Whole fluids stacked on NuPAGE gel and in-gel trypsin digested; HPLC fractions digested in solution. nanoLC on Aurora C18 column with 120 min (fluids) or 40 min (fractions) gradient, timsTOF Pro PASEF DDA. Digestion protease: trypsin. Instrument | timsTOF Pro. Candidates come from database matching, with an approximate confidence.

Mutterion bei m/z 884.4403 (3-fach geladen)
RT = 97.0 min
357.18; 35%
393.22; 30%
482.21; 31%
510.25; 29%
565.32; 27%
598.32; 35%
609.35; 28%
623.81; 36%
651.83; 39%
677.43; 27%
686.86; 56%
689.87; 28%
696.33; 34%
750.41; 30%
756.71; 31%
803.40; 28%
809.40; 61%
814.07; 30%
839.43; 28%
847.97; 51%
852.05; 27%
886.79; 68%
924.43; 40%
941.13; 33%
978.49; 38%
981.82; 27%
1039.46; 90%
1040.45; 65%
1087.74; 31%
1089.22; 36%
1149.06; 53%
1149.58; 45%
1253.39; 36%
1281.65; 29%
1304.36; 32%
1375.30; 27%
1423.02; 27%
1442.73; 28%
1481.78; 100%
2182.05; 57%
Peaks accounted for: 510.25 is y4, 696.33 is y6, 809.40 is y7, 924.43 is y8, 1039.46 is y9, 2182.05 is y19, 357.18 is b3, 978.49 is b17++, 1281.65 is b11-H2O, 1481.78 is b13-H2O
Top hit: DQLISLIHDYTISIDDLDAYAEK (fairly high, 90%)
Formula: C118H183N27O42
Monoisotopic mass: 2650.3014 Da
Error: -0.9 ppm
Bond coverage: 7 of 22
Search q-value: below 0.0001
From protein: Apolipoprotein B-100-like (apoba, A0A8C2EHD3)
Protein positions: 2094-2116
Observed mass: 2650.299 Da
Order not fixed by the main ion series: D1-L3, S5-I14, D18-A19, Y20-K23